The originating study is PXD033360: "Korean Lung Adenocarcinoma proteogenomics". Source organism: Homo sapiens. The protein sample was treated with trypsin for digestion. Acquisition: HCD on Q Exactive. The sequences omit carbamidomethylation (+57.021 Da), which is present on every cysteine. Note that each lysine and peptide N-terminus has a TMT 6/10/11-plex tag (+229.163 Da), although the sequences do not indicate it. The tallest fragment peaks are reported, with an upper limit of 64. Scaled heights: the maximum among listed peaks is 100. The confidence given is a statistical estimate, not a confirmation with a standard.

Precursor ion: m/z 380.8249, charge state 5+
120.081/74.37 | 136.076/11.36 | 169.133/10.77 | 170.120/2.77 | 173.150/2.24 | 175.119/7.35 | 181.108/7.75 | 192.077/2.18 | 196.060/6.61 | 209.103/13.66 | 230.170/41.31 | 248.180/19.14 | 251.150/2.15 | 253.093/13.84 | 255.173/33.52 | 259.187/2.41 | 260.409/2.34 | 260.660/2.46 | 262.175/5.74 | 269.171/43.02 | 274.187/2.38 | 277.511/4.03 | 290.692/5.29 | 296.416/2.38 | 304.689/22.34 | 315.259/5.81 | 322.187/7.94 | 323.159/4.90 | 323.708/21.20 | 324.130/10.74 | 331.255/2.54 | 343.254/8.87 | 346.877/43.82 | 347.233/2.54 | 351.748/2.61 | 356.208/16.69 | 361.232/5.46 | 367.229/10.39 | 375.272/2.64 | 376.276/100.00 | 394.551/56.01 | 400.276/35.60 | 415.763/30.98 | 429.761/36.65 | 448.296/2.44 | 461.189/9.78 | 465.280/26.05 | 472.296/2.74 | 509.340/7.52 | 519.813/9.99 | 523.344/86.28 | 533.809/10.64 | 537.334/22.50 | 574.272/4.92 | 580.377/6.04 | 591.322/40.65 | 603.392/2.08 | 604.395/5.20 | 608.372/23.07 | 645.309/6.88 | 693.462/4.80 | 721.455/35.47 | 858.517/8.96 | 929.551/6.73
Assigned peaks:
y1	376.276
y2	523.344
y2^2+	262.175
b1	343.254
b2	400.276
b3	537.334
b3^2+	269.171
b4	608.372
b4^2+	304.689
b5	721.455
b5^2+	361.232
b6	858.517
b6^2+	429.761
b7	929.551
b7^2+	465.280
b8^2+	533.809
b8^3+	356.208
b9^2+	591.322
b9^3+	394.551
a1	315.259
a3	509.340
a4	580.377
a5	693.462
int HA-CO	181.108
int HA	209.103
int LH	251.150
int HD	253.093
int HAL	322.187
int AHD	324.130
int HAHD	461.189
Imm-F	120.081
intact tag	230.170
Peptide: IGHALHAHDPVFK, 99%
Mods: only the fixed ones
Chemical formula: C83[13C]8H140N22[15N]2O20
Error: -0.2 ppm
Cleavages seen: 11 of 12
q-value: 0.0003
Protein match: Phytanoyl-CoA dioxygenase domain-containing protein 1 (PHYHD1, Q5SRE7)
Location: 103-115
Precursor neutral mass: 1899.088 Da
Stretches of unproven order: P10-V11